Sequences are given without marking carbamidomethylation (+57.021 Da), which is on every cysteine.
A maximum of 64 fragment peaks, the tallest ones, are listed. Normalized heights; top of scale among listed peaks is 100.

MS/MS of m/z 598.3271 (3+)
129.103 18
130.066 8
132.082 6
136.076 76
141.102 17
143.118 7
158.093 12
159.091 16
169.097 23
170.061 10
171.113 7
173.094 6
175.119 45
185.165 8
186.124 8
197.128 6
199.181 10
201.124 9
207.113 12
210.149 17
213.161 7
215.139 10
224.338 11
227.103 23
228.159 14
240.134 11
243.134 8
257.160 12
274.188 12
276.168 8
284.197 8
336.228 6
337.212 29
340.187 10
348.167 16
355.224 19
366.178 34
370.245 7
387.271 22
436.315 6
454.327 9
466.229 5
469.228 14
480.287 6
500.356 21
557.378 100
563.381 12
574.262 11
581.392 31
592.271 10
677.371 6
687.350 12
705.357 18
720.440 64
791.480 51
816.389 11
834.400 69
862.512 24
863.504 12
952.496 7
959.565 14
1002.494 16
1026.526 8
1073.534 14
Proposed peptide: EVHPELEPAAYGLLVR
Estimated confidence: 0.99
Elemental formula: C82H129N21O24
Peak identities: 175.119 is y1 +R, 274.188 is y2 +V, 387.271 is y3 +L, 500.356 is y4 +L, 557.378 is y5 +G, 720.440 is y6 +Y, 791.480 is y7 +A, 862.512 is y8 +A, 959.565 is y9 +P, 480.287 is y9 2+, 366.178 is b3 +EVH, 592.271 is b5 +PE, 705.357 is b6 +L, 834.400 is b7 +E, 466.229 is b8 2+ +P, 1002.494 is b9 +A, 1073.534 is b10 +A, 158.093 is y1-NH3, 257.160 is y2-NH3, 370.245 is y3-NH3, 348.167 is b3-H2O, 574.262 is b5-H2O, 687.350 is b6-H2O, 816.389 is b7-H2O, 201.124 is a2, 141.102 is internal PA-CO, 143.118 is internal GL-CO, 169.097 is internal PA, 171.113 is internal GL, 185.165 is internal LV-CO, 213.161 is internal LV, 215.139 is internal EL-CO, 227.103 is internal PE, 240.134 is internal PAA, 243.134 is internal EL, 284.197 is internal GLL, 340.187 is internal PEL, 469.228 is internal PELE, 136.076 is immonium Y

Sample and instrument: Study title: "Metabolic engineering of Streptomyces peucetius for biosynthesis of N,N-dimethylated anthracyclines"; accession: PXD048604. The biological source of the sample is Streptomyces peucetius subsp. caesius. Digestion enzyme: trypsin. Instrument and fragmentation method: Q Exactive HF, HCD.